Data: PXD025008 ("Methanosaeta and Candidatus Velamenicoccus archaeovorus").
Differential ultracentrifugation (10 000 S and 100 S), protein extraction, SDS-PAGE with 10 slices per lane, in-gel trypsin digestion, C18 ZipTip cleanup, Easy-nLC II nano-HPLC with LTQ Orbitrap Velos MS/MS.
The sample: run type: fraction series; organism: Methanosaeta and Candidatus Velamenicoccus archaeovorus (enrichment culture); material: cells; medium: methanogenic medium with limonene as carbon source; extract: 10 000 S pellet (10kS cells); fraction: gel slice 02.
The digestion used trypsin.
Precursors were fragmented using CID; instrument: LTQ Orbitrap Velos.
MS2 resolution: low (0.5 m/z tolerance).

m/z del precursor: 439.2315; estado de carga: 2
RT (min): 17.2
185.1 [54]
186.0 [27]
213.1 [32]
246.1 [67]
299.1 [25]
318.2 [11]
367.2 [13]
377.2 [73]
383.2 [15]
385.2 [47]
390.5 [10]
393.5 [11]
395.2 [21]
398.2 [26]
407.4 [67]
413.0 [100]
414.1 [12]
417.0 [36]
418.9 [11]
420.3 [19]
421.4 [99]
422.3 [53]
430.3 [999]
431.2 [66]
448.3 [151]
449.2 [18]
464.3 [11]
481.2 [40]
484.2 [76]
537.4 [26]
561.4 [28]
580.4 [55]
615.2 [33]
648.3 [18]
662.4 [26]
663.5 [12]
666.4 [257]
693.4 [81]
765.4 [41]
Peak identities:
mz,ion
246.1,y2+ +AR
377.2,y3+ +M
448.3,y4+ +A
561.4,y5+ +I
662.4,y6+ +T
299.1,b3-H2O+
484.2,b5-NH3+
615.2,b6-NH3+
449.2,y4+ isotope
663.5,y6+ isotope
Potential peptides: {"QSTIAMAR": "99%"}
Modifications: none | Mass error: -0.3 ppm | Backbone bonds with an ion: 5 of 7 | Precursor neutral mass: 876.448 Da